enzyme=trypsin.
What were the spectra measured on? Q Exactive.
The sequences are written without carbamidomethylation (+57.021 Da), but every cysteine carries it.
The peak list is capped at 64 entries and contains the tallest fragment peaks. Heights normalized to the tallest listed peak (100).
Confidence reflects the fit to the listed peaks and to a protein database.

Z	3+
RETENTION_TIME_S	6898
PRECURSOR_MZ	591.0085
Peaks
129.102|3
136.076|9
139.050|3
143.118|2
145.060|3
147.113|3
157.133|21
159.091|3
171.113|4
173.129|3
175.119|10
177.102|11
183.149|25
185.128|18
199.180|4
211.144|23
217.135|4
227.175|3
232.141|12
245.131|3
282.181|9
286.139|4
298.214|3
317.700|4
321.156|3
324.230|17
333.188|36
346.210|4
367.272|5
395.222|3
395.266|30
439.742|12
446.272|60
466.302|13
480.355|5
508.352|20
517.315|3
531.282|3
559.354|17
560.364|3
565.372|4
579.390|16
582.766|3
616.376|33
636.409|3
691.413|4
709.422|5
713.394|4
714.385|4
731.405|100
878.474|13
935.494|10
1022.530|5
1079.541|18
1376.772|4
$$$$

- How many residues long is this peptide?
  18 residues in total.

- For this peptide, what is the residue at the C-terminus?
  R, arginine.

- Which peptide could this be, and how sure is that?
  {"IAPILALGSGFDGLLTGR": "confident"}

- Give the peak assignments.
  143.118 int LG-CO | 145.060 int GS | 157.133 a2 | 171.113 int LG | 175.119 y1 | 183.149 int PI-CO | 185.128 b2 | 199.180 int IL-CO | 211.144 int PI | 227.175 int IL | 232.141 y2 | 282.181 b3 | 286.139 int DGL | 298.214 int ILA | 324.230 int PIL | 333.188 y3 | 367.272 a4 | 395.266 b4 | 439.742 y8 2+ | 446.272 y4 | 480.355 a5 | 508.352 b5 | 559.354 y5 | 565.372 int PILALG | 579.390 b6 | 616.376 y6 | 713.394 y7-H2O | 714.385 y7-NH3 | 731.405 y7 | 878.474 y8 | 935.494 y9 | 1022.530 y10 | 1079.541 y11

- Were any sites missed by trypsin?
  No.

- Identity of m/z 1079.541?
  It is y11 at m/z 1079.541: the last 11 residues (GSGFDGLLTGR), charge 1+.

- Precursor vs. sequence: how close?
  Referenced to the computed m/z of 591.0086, the error is -0.2 ppm.